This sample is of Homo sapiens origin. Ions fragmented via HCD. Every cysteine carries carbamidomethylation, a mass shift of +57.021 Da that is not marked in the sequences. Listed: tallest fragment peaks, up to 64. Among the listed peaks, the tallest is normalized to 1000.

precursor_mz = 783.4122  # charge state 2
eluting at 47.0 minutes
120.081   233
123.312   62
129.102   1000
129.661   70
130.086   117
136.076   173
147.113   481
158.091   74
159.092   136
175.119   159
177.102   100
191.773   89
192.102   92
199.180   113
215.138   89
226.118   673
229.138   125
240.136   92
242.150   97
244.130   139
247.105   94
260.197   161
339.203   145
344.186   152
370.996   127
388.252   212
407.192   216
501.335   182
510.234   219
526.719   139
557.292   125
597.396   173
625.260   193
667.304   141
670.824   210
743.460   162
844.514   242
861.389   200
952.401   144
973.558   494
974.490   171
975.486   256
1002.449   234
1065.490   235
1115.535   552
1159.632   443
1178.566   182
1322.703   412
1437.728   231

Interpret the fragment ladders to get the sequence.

In neutral form, the 2+ precursor at m/z 783.4122 has a mass of 1564.810 Da.

y series, read from the C-terminus, beginning at water plus a proton (19.018):
y1 147.113: +128.095 = K
y2 260.197: +113.084 = L/I
y3 388.252: +128.055 = Q
y4 501.335: +113.083 = L/I
y6 743.460: +242.125 = a gap that could be E + L/I, or K + N
y7 844.514: +101.054 = T
y8 973.558: +129.044 = E
y9 1159.632: +186.074 = W
y10 1322.703: +163.071 = Y
y11 1437.728: +115.025 = D
From the end of the y ladder to the whole peptide (MH+): 128.09 = K

Stepping through the b ions from the N-terminus, beginning from a proton (1.007):
b2 244.130: +243.123 = a gap that could be D + K, or R + S
b3 407.192: +163.062 = Y
b? 952.401: +545.209 = an unread stretch
b? 1065.490: +113.089 = L/I
b? 1178.566: +113.076 = L/I
The whole peptide (MH+ - H2O) lies 369.24 above the last b ion, matching an unread stretch

The complement of y 743.460 lies 129.04 from b 952.401: E

KDYWETELLQLK is the matched peptide, and its calculated mass is 1564.814 Da. These steps cannot tell L from I.

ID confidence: 0.99
Fragment annotation:
* 129.10 = y1-H2O
* 130.09 = y1-NH3
* 136.08 = immonium Y
* 147.11 = y1
* 159.09 = immonium W
* 226.12 = b2-H2O
* 242.15 = internal LQ
* 244.13 = b2
* 260.20 = y2
* 388.25 = y3
* 407.19 = b3
* 501.34 = y4
* 597.40 = y5-NH3
* 743.46 = y6
* 844.51 = y7
* 952.40 = b7
* 973.56 = y8
* 1065.49 = b8
* 1159.63 = y9
* 1178.57 = b9
* 1322.70 = y10
* 1437.73 = y11